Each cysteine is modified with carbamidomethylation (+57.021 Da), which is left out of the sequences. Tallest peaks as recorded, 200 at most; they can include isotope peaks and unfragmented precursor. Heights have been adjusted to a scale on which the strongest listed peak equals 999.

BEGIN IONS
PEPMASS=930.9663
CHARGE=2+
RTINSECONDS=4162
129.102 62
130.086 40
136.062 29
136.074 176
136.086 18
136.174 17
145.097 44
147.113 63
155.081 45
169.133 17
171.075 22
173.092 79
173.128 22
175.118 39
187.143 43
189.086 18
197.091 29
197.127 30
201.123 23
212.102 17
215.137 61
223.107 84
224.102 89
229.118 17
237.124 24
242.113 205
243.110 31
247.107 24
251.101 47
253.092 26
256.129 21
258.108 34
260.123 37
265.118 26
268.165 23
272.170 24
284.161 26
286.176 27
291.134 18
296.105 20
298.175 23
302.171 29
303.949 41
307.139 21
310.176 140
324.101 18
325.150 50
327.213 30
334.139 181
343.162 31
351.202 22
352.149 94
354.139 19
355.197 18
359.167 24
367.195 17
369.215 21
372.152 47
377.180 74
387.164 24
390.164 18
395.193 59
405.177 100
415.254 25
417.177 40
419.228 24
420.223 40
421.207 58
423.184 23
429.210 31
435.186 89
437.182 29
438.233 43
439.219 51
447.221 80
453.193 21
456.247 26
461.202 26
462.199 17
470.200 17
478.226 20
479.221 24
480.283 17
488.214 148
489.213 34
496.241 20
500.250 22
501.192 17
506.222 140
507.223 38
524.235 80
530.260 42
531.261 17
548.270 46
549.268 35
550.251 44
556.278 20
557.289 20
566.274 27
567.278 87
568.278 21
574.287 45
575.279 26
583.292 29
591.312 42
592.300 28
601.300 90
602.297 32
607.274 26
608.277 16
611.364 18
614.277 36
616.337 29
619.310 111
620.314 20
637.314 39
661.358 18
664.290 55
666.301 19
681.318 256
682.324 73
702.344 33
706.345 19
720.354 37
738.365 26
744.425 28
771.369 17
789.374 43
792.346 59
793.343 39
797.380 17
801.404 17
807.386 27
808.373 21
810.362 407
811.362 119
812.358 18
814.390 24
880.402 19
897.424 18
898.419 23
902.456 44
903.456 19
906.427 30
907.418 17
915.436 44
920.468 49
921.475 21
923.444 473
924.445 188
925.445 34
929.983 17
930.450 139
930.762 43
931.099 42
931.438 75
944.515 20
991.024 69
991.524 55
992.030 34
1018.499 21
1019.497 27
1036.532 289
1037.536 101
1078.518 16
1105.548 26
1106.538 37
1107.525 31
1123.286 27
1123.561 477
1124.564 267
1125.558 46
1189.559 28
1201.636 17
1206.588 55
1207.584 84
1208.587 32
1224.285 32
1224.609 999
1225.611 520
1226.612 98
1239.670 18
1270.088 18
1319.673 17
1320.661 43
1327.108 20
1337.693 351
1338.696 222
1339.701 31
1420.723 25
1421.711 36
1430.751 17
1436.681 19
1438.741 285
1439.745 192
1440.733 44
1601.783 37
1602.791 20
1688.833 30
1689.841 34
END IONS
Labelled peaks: [(147.113, "y1"), (310.176, "y2"), (439.219, "y3"), (567.278, "y4"), (681.318, "y5"), (810.362, "y6"), (923.444, "y7"), (1036.532, "y8"), (1123.561, "y9"), (1224.609, "y10"), (1337.693, "y11"), (1438.741, "y12"), (801.404, "y13++"), (1688.833, "y14"), (173.092, "b2"), (260.123, "b3"), (423.184, "b4"), (524.235, "b5"), (637.314, "b6"), (738.365, "b7"), (129.102, "y1-H2O"), (130.086, "y1-NH3"), (421.207, "y3-H2O"), (549.268, "y4-H2O"), (550.251, "y4-NH3"), (664.290, "y5-NH3"), (792.346, "y6-H2O"), (906.427, "y7-NH3"), (1019.497, "y8-NH3"), (1105.548, "y9-H2O"), (1106.538, "y9-NH3"), (1206.588, "y10-H2O"), (1207.584, "y10-NH3"), (1319.673, "y11-H2O"), (1320.661, "y11-NH3"), (1420.723, "y12-H2O"), (1421.711, "y12-NH3"), (155.081, "b2-H2O"), (242.113, "b3-H2O"), (405.177, "b4-H2O"), (506.222, "b5-H2O"), (619.310, "b6-H2O"), (720.354, "b7-H2O"), (807.386, "b8-H2O"), (920.468, "b9-H2O"), (145.097, "a2"), (395.193, "a4"), (496.241, "a5"), (171.075, "TS-H2O internal"), (173.128, "SL-CO internal"), (187.143, "TI-CO internal"), (189.086, "TS internal"), (197.127, "TI-H2O internal"), (201.123, "SL internal"), (215.137, "TI internal"), (223.107, "SY-CO internal"), (237.124, "YT-CO internal"), (243.110, "NQ internal"), (247.107, "YT-H2O internal"), (251.101, "SY internal"), (258.108, "QE internal"), (265.118, "YT internal"), (284.161, "ITS-H2O internal"), (302.171, "ITS internal"), (334.139, "TSY-H2O internal"), (352.149, "TSY internal"), (354.139, "ENQ-H2O internal"), (372.152, "ENQ internal"), (415.254, "ITSL internal"), (501.192, "ENQE internal"), (136.074, "immonium Y"), (507.223, "b5-H2O iso1"), (568.278, "y4 iso1"), (620.314, "b6-H2O iso1"), (682.324, "y5 iso1"), (793.343, "y6-H2O iso1"), (811.362, "y6 iso1"), (921.475, "b9-H2O iso1"), (924.445, "y7 iso1"), (925.445, "y7 iso2"), (1037.536, "y8 iso1"), (1124.564, "y9 iso1"), (1125.558, "y9 iso2"), (1208.587, "y10-NH3 iso1"), (1225.611, "y10 iso1"), (1226.612, "y10 iso2"), (1338.696, "y11 iso1"), (1339.701, "y11 iso2"), (1439.745, "y12 iso1"), (1689.841, "y14 iso1")]
Best match: ATSYTITSLIENQEYK
Estimated probability: 99%
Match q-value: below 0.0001
From protein: Titin (Ttn, A2ASS6)
Species: Mus musculus
Precursor neutral mass: 1859.918 Da
Residues whose order the peaks leave open: A1-T2

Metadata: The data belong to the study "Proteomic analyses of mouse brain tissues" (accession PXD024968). Species: Mus musculus. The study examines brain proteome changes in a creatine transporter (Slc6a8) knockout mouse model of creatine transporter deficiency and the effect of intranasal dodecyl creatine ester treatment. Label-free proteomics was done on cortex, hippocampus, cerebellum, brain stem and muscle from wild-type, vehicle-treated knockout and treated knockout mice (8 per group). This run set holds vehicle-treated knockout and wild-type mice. Proteolysis: trypsin. Instrument: Q Exactive HF (fragmentation by HCD).